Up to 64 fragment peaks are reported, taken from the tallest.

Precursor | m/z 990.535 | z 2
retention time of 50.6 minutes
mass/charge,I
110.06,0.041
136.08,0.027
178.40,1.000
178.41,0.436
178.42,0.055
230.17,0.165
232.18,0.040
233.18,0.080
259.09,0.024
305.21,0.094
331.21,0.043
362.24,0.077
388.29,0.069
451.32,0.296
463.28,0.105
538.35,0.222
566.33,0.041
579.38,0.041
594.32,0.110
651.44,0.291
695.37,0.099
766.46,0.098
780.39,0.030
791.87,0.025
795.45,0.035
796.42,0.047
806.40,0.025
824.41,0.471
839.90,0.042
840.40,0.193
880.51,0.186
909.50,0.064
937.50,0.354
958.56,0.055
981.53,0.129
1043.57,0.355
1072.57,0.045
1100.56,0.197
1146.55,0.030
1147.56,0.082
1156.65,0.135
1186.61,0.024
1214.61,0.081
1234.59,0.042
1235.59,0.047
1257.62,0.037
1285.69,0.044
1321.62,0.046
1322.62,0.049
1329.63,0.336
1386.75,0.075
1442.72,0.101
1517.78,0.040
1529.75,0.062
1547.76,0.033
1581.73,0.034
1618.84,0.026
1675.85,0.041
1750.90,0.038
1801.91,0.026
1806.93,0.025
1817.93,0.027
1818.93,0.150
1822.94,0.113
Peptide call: [TMTpro]-GTMTEIYNDLSK[TMTpro] (confidence 99%)
Elemental formula: C74[13C]14H144N16[15N]4O28S
Explained intensity: 57%
Bonds covered: 11 of 11
Species: Homo sapiens
Observed mass: 1979.055 Da
Order not shown by the fragments: none
Interpreted peaks: 136.08 -> imm(Y), 305.21 -> cleaved tag, 362.24 -> b1, 451.32 -> y1, 463.28 -> b2, 538.35 -> y2, 566.33 -> a3, 594.32 -> b3, 651.44 -> y3, 695.37 -> b4, 766.46 -> y4, 796.42 -> a5, 806.40 -> b5-H2O, 824.41 -> b5, 880.51 -> y5, 909.50 -> a6, 937.50 -> b6, 981.53 -> parent-H2O^2, 1043.57 -> y6, 1072.57 -> a7, 1100.56 -> b7, 1156.65 -> y7, 1186.61 -> a8, 1214.61 -> b8, 1285.69 -> y8, 1329.63 -> b9, 1386.75 -> y9, 1442.72 -> b10, 1517.78 -> y10, 1529.75 -> b11, 1618.84 -> y11

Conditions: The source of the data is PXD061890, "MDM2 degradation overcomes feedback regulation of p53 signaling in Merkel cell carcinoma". The sample was obtained from Homo sapiens. Enzyme: trypsin. Instrument: Orbitrap Fusion Lumos, HCD.